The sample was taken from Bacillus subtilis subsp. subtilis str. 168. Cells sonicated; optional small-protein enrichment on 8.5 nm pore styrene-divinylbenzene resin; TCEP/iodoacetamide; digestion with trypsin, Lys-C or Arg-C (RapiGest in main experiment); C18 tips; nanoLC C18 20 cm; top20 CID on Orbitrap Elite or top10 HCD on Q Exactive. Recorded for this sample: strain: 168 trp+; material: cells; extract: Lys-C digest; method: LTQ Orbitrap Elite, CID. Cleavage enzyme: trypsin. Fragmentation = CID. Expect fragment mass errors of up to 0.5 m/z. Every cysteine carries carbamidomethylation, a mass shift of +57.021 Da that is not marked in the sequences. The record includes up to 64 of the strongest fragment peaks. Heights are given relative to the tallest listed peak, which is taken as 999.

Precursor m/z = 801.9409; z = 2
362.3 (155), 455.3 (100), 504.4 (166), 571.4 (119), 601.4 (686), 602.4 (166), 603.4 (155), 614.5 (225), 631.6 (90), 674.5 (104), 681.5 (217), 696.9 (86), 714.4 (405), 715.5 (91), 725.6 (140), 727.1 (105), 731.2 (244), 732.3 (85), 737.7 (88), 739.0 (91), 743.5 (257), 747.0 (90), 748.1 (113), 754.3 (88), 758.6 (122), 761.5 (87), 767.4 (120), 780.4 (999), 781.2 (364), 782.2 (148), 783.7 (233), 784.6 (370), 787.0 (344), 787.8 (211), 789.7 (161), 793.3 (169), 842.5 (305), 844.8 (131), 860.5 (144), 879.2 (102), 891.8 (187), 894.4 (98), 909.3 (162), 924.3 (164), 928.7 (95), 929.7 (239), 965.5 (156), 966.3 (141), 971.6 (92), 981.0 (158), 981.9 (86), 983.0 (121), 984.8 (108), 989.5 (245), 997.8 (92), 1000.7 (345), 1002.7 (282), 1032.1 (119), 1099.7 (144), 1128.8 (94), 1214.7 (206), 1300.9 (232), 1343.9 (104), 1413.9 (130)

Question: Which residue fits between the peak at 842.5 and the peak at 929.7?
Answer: Difference 87.2, in line with serine (S) (residue mass 87.0).

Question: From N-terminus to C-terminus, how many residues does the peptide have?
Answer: Length: 14 residues.

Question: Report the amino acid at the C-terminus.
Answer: Lysine (K).

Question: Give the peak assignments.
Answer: 504.4 -> b4 or y4, 601.4 -> y5, 602.4 -> y5 13C, 603.4 -> b5, 674.5 -> b6, 681.5 -> y12^2+, 714.4 -> y6, 715.5 -> y6 13C, 731.2 -> y13^2+, 743.5 -> b7-H2O, 761.5 -> b7, 793.3 -> precursor-H2O^2+, 842.5 -> y7, 929.7 -> y8, 1000.7 -> y9, 1002.7 -> b9, 1099.7 -> b10 or y10, 1214.7 -> y11 or b11

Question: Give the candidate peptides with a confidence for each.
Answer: (carb)-VVFDVASKIPDELK
Estimated confidence: 0.85

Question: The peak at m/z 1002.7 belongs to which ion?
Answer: The ion at m/z 1002.7 is b9, corresponding to the first 9 residues (VVFDVASKI), charge 1+.

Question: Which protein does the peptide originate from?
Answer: Asparagine synthetase [glutamine-hydrolyzing] 1 (asnB, P54420), residues 504 to 517.